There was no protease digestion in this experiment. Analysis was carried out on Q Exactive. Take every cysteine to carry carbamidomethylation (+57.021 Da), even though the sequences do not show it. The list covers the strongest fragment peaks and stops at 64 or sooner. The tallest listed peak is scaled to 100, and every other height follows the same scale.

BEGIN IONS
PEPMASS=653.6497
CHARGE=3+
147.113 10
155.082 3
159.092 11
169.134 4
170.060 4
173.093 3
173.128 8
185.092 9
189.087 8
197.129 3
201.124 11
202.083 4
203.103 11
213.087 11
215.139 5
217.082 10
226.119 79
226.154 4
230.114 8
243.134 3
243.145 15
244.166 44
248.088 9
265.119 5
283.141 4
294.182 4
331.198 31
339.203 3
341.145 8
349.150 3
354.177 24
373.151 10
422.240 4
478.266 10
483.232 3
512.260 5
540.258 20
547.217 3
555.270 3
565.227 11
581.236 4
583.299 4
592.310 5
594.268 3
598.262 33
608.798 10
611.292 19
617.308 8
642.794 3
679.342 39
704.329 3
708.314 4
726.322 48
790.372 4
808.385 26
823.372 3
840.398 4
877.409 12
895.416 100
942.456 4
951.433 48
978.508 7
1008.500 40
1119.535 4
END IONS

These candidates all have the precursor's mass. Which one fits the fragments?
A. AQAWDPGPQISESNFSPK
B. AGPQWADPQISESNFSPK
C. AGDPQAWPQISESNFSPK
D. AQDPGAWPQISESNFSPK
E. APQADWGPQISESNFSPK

Option B. A count of matched b and y ions gives 13 for A, 17 for B, 14 for C, 13 for D and 13 for E.

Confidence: 0.99
Ions assigned: 147.113 -> y(1); 155.082 -> internal GP; 159.092 -> W immonium; 173.128 -> internal IS-CO; 185.092 -> internal SP; 189.087 -> internal SE-CO; 201.124 -> internal IS; 202.083 -> internal SN; 213.087 -> internal DP; 217.082 -> internal SE; 226.119 -> b(3); 226.154 -> y(2)-H2O; 244.166 -> y(2); 283.141 -> internal GPQ; 331.198 -> y(3); 339.203 -> internal PQI; 341.145 -> internal DPQ; 349.150 -> internal SNF; 354.177 -> b(4); 373.151 -> internal WAD; 478.266 -> y(4); 483.232 -> internal PQWA; 512.260 -> a(5); 540.258 -> b(5); 583.299 -> a(6); 592.310 -> y(5); 594.268 -> b(6)-NH3; 598.262 -> internal PQWAD; 608.798 -> y(11)-NH3 2+; 611.292 -> b(6); 617.308 -> y(11) 2+; 679.342 -> y(6); 708.314 -> b(7)-H2O; 726.322 -> b(7); 790.372 -> y(7)-H2O; 808.385 -> y(7); 823.372 -> b(8); 877.409 -> y(8)-H2O; 895.416 -> y(8); 951.433 -> b(9); 1008.500 -> y(9); 1119.535 -> y(10)-NH3